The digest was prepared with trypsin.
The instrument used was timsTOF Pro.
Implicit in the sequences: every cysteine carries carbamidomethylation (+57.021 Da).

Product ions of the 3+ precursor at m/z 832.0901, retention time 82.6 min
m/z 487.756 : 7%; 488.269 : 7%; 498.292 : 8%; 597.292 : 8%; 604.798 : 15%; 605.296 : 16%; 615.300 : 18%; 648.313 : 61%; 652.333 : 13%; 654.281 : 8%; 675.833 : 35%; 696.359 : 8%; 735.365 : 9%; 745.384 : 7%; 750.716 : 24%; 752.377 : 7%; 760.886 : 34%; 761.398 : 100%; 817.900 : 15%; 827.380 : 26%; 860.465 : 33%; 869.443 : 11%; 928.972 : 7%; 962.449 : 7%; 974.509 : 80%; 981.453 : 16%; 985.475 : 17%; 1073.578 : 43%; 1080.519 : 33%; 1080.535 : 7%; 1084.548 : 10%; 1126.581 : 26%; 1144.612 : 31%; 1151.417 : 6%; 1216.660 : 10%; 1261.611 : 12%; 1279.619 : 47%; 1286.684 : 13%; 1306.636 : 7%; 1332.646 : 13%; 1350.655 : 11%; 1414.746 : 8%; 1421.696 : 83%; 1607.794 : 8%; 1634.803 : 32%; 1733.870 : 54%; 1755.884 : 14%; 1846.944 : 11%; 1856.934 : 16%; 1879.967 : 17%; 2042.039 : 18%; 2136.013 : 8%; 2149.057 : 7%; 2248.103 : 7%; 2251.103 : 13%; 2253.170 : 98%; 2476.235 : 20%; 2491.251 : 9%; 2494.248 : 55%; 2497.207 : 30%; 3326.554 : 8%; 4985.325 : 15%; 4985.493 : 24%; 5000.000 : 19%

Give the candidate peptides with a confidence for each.
EKLEDPDPGVQAAAVNVICELAR
Match confidence: very strong, 99%

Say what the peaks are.
648.31 -> y5 | 761.40 -> y6 +I | 860.47 -> y7 +V | 974.51 -> y8 +N | 487.76 -> y8++ | 1073.58 -> y9 +V | 1144.61 -> y10 +A | 1286.68 -> y12 +AA | 1414.75 -> y13 +Q | 1879.97 -> y18 | 615.30 -> b5 | 827.38 -> b7 +PD | 981.45 -> b9 +PG | 1080.52 -> b10 +V | 604.80 -> b11++ +Q | 1279.62 -> b12 +A | 1350.66 -> b13 +A | 675.83 -> b13++ | 1421.70 -> b14 +A | 760.89 -> b15++ +V | 1634.80 -> b16 +N | 817.90 -> b16++ | 1733.87 -> b17 +V | 1846.94 -> b18 +I | 2136.01 -> b20 +CE | 597.29 -> b5-H2O | 1261.61 -> b12-H2O | 1332.65 -> b13-H2O | 752.38 -> b15-NH3++ | 2494.25 -> prec | 605.30 -> b11++ M+1

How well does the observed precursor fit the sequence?
Computed m/z 832.0917, giving -1.9 ppm error.

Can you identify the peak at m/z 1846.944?
m/z 1846.944 is identified as b18, representing the first 18 residues (EKLEDPDPGVQAAAVNVI), charge 1+.

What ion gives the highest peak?
m/z 761.398 corresponds to y6, i.e. the last 6 residues (ICELAR), charge 1+.

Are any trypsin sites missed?
Missed sites: 1, after K2.